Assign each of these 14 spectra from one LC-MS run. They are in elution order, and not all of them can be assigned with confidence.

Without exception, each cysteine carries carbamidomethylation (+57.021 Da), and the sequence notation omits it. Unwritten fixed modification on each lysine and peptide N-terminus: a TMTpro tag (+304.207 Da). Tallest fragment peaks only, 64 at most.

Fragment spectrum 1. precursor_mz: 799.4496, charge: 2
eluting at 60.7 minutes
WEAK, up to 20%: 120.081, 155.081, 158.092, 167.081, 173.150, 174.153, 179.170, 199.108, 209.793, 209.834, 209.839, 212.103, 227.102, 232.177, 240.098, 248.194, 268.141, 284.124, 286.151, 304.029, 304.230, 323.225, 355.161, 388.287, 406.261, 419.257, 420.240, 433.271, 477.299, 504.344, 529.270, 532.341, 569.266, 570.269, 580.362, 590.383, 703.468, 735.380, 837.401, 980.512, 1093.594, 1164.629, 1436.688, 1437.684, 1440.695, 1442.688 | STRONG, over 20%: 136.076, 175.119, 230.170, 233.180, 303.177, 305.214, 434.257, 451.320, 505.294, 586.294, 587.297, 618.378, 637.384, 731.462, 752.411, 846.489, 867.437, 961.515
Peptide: EALIDN(deam)GEK
Assignment confidence: almost certain, 99%
Error: -0.6 ppm | Bond coverage: 8 of 8 | Precursor neutral mass: 1596.885 Da
Ions assigned: 305.214 [intact tag], 406.261 [a1], 434.257 [b1], 451.320 [y1], 477.299 [a2], 505.294 [b2], 580.362 [y2], 590.383 [a3], 618.378 [b3], 637.384 [y3], 703.468 [a4], 731.462 [b4], 735.380 [y4-NH3], 752.411 [y4], 846.489 [b5], 867.437 [y5], 961.515 [b6], 980.512 [y6]

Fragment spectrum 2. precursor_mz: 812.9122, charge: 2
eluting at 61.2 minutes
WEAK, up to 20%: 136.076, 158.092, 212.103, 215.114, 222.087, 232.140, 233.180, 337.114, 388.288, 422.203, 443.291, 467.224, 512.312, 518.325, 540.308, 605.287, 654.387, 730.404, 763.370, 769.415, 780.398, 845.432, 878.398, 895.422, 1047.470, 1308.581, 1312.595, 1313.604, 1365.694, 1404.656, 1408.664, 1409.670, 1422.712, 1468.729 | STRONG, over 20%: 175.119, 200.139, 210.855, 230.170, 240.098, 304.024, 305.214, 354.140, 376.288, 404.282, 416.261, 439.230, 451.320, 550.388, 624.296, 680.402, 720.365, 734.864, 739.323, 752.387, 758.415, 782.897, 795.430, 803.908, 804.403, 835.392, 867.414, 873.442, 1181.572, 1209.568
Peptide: VNPDDVGGEALGR, carrying a sodium ion in place of a proton (+21.982 Da) at an undetermined site
Assignment confidence: highly likely, 90%
Precursor neutral mass: 1623.810 Da
Ions assigned: 158.092 [y1-NH3], 175.119 [y1], 215.114 [y2-NH3], 232.140 [y2], 305.214 [intact tag], 376.288 [a1], 404.282 [b1], 416.261 [y4], 518.325 [b2], 752.387 [b4], 758.415 [y8], 803.908 [p-H2O(2+)], 804.403 [p-NH3(2+)], 867.414 [b5], 873.442 [y9], 1181.572 [a9], 1209.568 [b9]

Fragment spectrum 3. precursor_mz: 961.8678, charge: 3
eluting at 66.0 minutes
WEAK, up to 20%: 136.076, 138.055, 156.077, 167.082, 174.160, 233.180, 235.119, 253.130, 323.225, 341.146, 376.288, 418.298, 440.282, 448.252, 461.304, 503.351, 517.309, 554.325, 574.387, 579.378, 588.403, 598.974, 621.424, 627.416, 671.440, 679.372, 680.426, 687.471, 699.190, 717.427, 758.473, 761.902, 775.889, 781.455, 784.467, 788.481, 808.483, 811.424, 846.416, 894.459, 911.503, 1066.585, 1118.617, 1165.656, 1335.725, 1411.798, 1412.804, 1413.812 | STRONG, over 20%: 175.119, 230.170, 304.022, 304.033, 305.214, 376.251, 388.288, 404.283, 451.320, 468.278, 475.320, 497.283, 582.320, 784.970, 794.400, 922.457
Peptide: YNPDQPPKPGMIEGATQK
Assignment confidence: almost certain, 99%
Error: +1.2 ppm | Bond coverage: 10 of 17 | Precursor neutral mass: 2882.582 Da
Ions assigned: 136.076 [imm Y], 305.214 [intact tag], 341.146 [int PDQ], 440.282 [a1], 451.320 [y1], 468.278 [b1], 554.325 [a2], 579.378 [y2], 582.320 [b2], 627.416 [int PPK], 679.372 [b3], 680.426 [y3], 794.400 [b4], 808.483 [y5], 894.459 [a5], 922.457 [b5], 1335.725 [y10]

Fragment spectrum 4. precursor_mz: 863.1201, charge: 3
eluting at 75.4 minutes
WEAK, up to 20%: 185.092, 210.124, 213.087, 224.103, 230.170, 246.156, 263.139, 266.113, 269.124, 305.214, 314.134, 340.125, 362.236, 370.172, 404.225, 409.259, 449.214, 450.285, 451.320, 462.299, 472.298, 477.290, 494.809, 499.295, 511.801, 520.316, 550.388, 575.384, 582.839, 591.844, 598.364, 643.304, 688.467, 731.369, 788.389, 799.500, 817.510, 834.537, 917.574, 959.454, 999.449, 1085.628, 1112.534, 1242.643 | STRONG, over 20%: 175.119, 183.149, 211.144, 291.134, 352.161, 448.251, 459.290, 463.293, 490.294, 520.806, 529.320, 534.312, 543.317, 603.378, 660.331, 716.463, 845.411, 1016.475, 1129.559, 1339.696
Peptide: GQILTMANPIIGNGGAPDTTARD
Assignment confidence: about even, 50%
Competing matches: GQILTMANPIIGNGGADPTTARD (less likely, 10%)
The peaks leave doubt about the order of one residue pair.
Precursor neutral mass: 2586.338 Da
Ions assigned, assuming the first: 305.214 [intact tag], 314.134 [int PDT], 362.236 [b1], 462.299 [a2], 490.294 [b2], 575.384 [a3], 603.378 [b3], 688.467 [a4], 716.463 [b4], 799.500 [b5-H2O], 817.510 [b5]

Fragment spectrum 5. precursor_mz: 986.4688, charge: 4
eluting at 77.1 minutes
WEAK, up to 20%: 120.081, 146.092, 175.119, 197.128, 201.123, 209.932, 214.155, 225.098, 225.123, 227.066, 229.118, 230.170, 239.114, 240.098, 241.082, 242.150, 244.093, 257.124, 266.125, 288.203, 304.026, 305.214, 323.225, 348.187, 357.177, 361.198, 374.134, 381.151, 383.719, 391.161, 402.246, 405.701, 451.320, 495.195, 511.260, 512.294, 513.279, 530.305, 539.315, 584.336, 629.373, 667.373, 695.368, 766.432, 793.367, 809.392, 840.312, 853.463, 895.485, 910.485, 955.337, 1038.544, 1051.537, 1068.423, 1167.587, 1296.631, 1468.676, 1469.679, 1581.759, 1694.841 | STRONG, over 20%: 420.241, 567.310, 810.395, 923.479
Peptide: DFQDIQQLDSEENDHQLIGDEEQGSHVQNLR picked at isotope +2
Assignment confidence: highly likely, 95%
Bond coverage: 20 of 30 | Precursor neutral mass: 3941.846 Da (M+2 peak)
Ions assigned: 120.081 [imm F], 175.119 [y1], 201.123 [int DI-CO], 214.155 [int IQ-CO], 225.098 [int SH], 229.118 [int DI], 242.150 [int IQ], 244.093 [int QD], 257.124 [int QQ], 266.125 [int HQ], 288.203 [y2], 305.214 [intact tag], 357.177 [int QDI], 381.151 [int DHQ], 383.719 [y6(2+)], 391.161 [int FQD], 402.246 [y3], 420.241 [b1], 495.195 [int NDHQ], 511.260 [y9-NH3(2+)], 512.294 [y4-H2O], 513.279 [y4-NH3], 530.305 [y4], 539.315 [a2], 567.310 [b2], 629.373 [y5], 667.373 [a3], 695.368 [b3], 766.432 [y6], 793.367 [b4-NH3], 810.395 [b4], 853.463 [y7], 895.485 [a5], 910.485 [y8], 923.479 [b5], 1038.544 [y9], 1051.537 [b6], 1167.587 [y10], 1296.631 [y11], 1468.676 [y13], 1469.679 [y13 13C], 1581.759 [y14], 1694.841 [y15]

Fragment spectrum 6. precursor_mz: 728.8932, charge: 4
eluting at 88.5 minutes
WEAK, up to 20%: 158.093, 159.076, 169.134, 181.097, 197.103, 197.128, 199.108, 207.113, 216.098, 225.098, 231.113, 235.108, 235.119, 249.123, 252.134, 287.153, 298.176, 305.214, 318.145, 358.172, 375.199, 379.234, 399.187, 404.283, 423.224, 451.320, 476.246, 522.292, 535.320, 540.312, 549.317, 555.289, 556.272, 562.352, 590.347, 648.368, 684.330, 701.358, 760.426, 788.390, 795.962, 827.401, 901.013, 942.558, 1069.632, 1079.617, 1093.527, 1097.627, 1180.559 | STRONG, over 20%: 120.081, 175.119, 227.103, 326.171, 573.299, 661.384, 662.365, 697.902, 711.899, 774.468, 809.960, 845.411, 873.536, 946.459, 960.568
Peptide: VGEALVSHPEVPVISFTGSQPTAER picked at isotope +1
Assignment confidence: almost certain, 99%
Bond coverage: 21 of 24 | Precursor neutral mass: 2911.544 Da (M+1 peak)
Ions assigned: 120.081 [imm F], 158.093 [y1-NH3], 159.076 [int TG], 169.134 [int VP-CO], 175.119 [y1], 181.097 [int PT-H2O], 197.103 [int SH-CO], 197.128 [int VP], 199.108 [int PT], 207.113 [int SF-CO], 216.098 [int SQ], 225.098 [int SH], 227.103 [int PE], 231.113 [int FT-H2O], 235.108 [int SF], 235.119 [int HP], 249.123 [int FT], 287.153 [y5(2+)], 305.214 [intact tag], 326.171 [int PEV], 358.172 [y3-NH3], 375.199 [y3], 399.187 [int PTAE], 404.283 [b1], 423.224 [int PEVP], 476.246 [y4], 522.292 [int PEVPV], 540.312 [b8-H2O(2+)], 549.317 [b8(2+)], 555.289 [y5-H2O], 556.272 [y5-NH3], 562.352 [a3], 573.299 [y5], 590.347 [b3], 661.384 [b4], 662.365 [b10(2+)], 684.330 [y6-NH3], 701.358 [y6], 711.899 [b11(2+)], 760.426 [b12(2+)], 774.468 [b5], 788.390 [y7], 809.960 [b13(2+)], 827.401 [y8-H2O], 845.411 [y8], 873.536 [b6], 901.013 [b15-H2O(2+)], 942.558 [b7-H2O], 946.459 [y9], 960.568 [b7], 1069.632 [a8], 1079.617 [b8-H2O], 1093.527 [y10], 1097.627 [b8], 1180.559 [y11]

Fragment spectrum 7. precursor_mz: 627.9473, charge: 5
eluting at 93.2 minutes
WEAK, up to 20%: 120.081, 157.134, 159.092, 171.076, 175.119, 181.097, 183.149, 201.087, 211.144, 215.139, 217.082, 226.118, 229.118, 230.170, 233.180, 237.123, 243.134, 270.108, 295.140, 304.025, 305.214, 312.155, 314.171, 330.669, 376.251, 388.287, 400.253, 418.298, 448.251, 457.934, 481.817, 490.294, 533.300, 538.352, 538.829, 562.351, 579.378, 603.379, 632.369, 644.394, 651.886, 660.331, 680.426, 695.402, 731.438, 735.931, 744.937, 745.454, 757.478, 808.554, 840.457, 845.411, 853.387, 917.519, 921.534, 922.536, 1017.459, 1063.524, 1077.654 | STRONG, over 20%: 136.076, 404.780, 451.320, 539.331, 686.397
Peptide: GGNVLITDTWISMGQEDEKK picked at isotope +2
Assignment confidence: about even, 60%
Precursor neutral mass: 3134.700 Da (M+2 peak)
Ions assigned: 159.092 [imm W], 305.214 [intact tag], 451.320 [y1], 533.300 [b3], 632.369 [b4], 745.454 [b5]

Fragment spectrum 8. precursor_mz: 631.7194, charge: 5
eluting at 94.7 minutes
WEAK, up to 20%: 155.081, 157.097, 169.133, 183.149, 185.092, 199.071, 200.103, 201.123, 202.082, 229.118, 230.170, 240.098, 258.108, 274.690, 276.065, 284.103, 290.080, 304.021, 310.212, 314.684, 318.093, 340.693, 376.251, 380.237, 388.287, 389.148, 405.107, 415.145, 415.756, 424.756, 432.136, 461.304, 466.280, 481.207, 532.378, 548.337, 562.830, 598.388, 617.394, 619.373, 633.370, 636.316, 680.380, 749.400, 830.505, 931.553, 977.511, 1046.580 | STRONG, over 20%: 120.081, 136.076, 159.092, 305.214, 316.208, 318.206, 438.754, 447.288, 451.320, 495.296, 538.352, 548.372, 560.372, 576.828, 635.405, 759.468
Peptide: AALAQATDCEVEQWNSDDPIPSK picked at isotope +1
Assignment confidence: highly likely, 90%
Bond coverage: 10 of 22 | Precursor neutral mass: 3153.561 Da (M+1 peak)
Ions assigned: 157.097 [int PS-CO], 159.092 [imm W], 185.092 [int PS], 200.103 [int AQ], 201.123 [int EV-CO], 202.082 [int NS], 229.118 [int EV], 240.098 [int EQ-H2O], 258.108 [int EQ], 276.065 [int DC], 290.080 [int CE], 305.214 [intact tag], 318.093 [int SDD], 318.206 [y3(2+)], 376.251 [b1], 389.148 [int CEV], 405.107 [int DCE], 415.145 [int SDDP], 432.136 [int NSDD], 447.288 [b2], 451.320 [y1], 532.378 [a3], 538.352 [y2], 560.372 [b3], 617.394 [y3-H2O], 635.405 [y3], 759.468 [b5], 830.505 [b6], 931.553 [b7], 1046.580 [b8]

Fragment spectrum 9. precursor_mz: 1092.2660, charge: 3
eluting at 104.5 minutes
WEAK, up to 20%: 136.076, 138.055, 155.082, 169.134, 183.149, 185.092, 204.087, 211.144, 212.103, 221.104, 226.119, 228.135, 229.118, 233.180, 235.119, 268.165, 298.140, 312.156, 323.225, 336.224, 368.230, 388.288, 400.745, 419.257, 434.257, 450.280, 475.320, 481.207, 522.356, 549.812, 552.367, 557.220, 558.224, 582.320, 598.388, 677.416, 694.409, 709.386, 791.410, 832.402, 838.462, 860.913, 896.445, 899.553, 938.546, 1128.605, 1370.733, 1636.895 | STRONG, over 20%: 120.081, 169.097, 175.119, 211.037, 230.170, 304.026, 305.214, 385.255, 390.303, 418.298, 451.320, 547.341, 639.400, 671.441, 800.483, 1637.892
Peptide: IGPVEVESALAEHPAVLESAVVSSPDPIR picked at isotope +2
Assignment confidence: highly likely, 90%
Bond coverage: 8 of 28 | Precursor neutral mass: 3273.776 Da (M+2 peak)
Ions assigned: 175.119 [y1], 268.165 [int PAV], 305.214 [intact tag], 368.230 [y3-NH3], 385.255 [y3], 390.303 [a1], 418.298 [b1], 475.320 [b2], 671.441 [b4], 800.483 [b5], 899.553 [b6], 1636.895 [b13], 1637.892 [b13 13C]

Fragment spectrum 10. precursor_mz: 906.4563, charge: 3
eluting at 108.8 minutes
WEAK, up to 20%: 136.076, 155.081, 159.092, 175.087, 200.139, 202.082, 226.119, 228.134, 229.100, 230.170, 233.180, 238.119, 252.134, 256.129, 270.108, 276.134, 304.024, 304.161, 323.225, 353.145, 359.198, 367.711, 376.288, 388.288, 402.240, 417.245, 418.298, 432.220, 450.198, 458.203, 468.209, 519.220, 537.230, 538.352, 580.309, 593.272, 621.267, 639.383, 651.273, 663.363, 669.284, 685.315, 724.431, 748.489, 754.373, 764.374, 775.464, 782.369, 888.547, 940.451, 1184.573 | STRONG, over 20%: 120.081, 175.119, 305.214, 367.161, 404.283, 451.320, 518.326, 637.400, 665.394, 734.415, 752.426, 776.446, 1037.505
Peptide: VNFSPPGDTSNLFPGTW(ox)YLER
Assignment confidence: more likely than not, 75%
Precursor neutral mass: 2716.347 Da
Ions assigned: 120.081 [imm F], 136.076 [imm Y], 155.081 [int PG], 159.092 [imm W], 175.119 [y1], 200.139 [int NL-CO], 202.082 [int SN], 228.134 [int NL], 238.119 [int PGT-H2O], 252.134 [int PPG], 256.129 [int PGT], 270.108 [int PGD], 304.161 [y2], 305.214 [intact tag], 367.161 [int PPGD], 376.288 [a1], 404.283 [b1], 417.245 [y3], 458.203 [int PGTW(ox)], 468.209 [int PPGDT], 518.326 [b2], 580.309 [y4], 621.267 [int PGTW(ox)Y], 637.400 [a3], 665.394 [b3], 724.431 [a4], 734.415 [b4-H2O], 752.426 [b4], 764.374 [y5-H2O], 940.451 [y7], 1037.505 [y8], 1184.573 [y9]

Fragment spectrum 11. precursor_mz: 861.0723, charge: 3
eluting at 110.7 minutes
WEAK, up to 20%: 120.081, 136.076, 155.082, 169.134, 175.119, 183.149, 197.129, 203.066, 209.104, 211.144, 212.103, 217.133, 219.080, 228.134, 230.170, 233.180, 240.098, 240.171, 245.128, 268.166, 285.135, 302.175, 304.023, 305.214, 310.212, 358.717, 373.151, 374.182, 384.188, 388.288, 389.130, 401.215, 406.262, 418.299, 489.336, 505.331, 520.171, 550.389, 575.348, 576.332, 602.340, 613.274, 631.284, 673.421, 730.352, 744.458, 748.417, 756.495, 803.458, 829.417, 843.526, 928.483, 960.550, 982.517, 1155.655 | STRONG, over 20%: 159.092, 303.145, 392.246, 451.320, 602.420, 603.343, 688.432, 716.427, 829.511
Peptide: SPNIIMSDADMDWAVEQAHF
Assignment confidence: highly likely, 90%
Error: +0.0 ppm | Bond coverage: 9 of 19 | Precursor neutral mass: 2580.195 Da
Ions assigned: 120.081 [imm F], 159.092 [imm W], 203.066 [int SD], 209.104 [int AH], 212.103 [int PN], 219.080 [int MS], 228.134 [int NI], 285.135 [y2-H2O], 303.145 [y2], 305.214 [intact tag], 373.151 [int DWA], 374.182 [y3], 389.130 [int SDAD], 392.246 [b1], 575.348 [a3], 603.343 [b3], 613.274 [y5-H2O], 631.284 [y5], 688.432 [a4], 716.427 [b4], 730.352 [y6], 829.511 [b5], 960.550 [b6]

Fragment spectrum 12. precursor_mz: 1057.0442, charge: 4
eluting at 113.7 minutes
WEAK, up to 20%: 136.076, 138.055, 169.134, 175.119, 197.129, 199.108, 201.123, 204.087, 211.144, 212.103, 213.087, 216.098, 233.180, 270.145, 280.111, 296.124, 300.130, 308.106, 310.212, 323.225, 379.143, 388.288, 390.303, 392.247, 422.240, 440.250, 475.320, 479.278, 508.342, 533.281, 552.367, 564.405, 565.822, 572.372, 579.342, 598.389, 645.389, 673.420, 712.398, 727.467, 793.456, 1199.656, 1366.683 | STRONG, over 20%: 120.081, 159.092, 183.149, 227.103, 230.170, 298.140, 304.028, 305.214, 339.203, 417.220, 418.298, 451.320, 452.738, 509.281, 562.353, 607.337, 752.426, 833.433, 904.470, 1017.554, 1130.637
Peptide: SSQPEALLSVTNNALCFAPLQTFTDEDIM(ox)MQK picked at isotope +1
Assignment confidence: about even, 45%
Competing matches: SSQPEALLSVTNNALCFAPLQTFTDEDIMM(ox)QK picked at isotope +1 (less likely, 30%)
These differ only in where the modification sits.
Precursor neutral mass: 4224.148 Da (M+1 peak)
Ions assigned, assuming the first: 120.081 [imm F], 298.140 [int PEA], 300.130 [int NNA], 305.214 [intact tag], 339.203 [int PLQ], 379.143 [int CFA], 392.247 [b1], 440.250 [int PLQT], 451.320 [y1], 479.278 [b2], 562.353 [y2-NH3], 579.342 [a3], 607.337 [b3], 793.456 [y4-CH4SO], 833.433 [b5], 904.470 [b6], 1017.554 [b7], 1130.637 [b8], 1199.656 [b9-H2O], 1366.683 [y9-CH4SO]

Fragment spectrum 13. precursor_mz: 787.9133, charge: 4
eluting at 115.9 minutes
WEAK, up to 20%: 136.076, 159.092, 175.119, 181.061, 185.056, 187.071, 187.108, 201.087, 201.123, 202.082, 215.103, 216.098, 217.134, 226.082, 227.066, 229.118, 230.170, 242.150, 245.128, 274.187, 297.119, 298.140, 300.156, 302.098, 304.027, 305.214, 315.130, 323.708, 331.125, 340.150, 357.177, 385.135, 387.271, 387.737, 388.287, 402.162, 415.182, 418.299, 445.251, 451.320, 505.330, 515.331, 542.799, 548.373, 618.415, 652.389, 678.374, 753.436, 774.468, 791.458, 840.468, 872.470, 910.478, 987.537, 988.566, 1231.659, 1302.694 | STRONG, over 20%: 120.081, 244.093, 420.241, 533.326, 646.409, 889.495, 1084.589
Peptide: DILQDVLDADLSNEAFPFSTHQLVR picked at isotope +1
Assignment confidence: almost certain, 98%
Bond coverage: 17 of 24 | Precursor neutral mass: 3147.624 Da (M+1 peak)
Ions assigned: 120.081 [imm F], 175.119 [y1], 187.071 [int DA], 187.108 [int DV-CO], 201.087 [int EA], 201.123 [int LS], 202.082 [int SN], 215.103 [int DV], 216.098 [int QD-CO], 217.134 [int FP-CO], 229.118 [int LD], 242.150 [int LQ], 244.093 [int QD], 245.128 [int FP], 274.187 [y2], 297.119 [int NEA-H2O], 300.156 [int LDA], 302.098 [int DAD], 305.214 [intact tag], 315.130 [int NEA], 331.125 [int SNE], 357.177 [int LQD], 387.271 [y3], 402.162 [int SNEA], 415.182 [int LDAD], 420.241 [b1], 505.330 [a2], 515.331 [y4], 533.326 [b2], 542.799 [y9(2+)], 618.415 [a3], 646.409 [b3], 652.389 [y5], 753.436 [y6], 774.468 [b4], 840.468 [y7], 872.470 [b5-NH3], 889.495 [b5], 987.537 [y8], 988.566 [b6], 1084.589 [y9], 1231.659 [y10], 1302.694 [y11]

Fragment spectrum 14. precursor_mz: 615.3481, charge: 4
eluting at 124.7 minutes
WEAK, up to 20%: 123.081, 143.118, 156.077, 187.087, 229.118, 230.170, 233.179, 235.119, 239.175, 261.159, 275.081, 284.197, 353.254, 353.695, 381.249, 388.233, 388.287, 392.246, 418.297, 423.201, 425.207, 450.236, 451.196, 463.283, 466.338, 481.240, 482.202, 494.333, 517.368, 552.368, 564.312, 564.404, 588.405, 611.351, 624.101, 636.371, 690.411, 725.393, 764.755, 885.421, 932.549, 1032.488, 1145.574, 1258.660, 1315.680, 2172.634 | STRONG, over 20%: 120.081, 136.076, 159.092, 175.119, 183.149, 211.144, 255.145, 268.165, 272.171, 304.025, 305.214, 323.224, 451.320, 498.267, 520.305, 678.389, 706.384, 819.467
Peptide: SAGWIIPIGLLFCNLPEPR picked at isotope +1
Assignment confidence: almost certain, 99%
Bond coverage: 16 of 18 | Precursor neutral mass: 2457.363 Da (M+1 peak)
Ions assigned: 120.081 [imm F], 159.092 [imm W], 175.119 [y1], 183.149 [int IP-CO], 211.144 [int IP], 255.145 [y2-NH3], 261.159 [int LF], 268.165 [int PIG], 272.171 [y2], 275.081 [int CN], 284.197 [int IGL], 305.214 [intact tag], 381.249 [int IPIG], 392.246 [b1], 463.283 [b2], 481.240 [y4-NH3], 494.333 [int PIGLL], 498.267 [y4], 520.305 [b3], 611.351 [y5], 678.389 [a4], 706.384 [b4], 725.393 [y6], 819.467 [b5], 885.421 [y7], 932.549 [b6], 1032.488 [y8], 1145.574 [y9], 1258.660 [y10], 1315.680 [y11]

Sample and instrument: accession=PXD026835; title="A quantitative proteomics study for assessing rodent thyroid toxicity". The sample was sourced from Rattus norvegicus. Sample details: strain: Wistar (RjHan:WI), male; material: liver; fraction: 2. enzyme=trypsin. Instrument used: Q Exactive HF. Fragmentation used: HCD.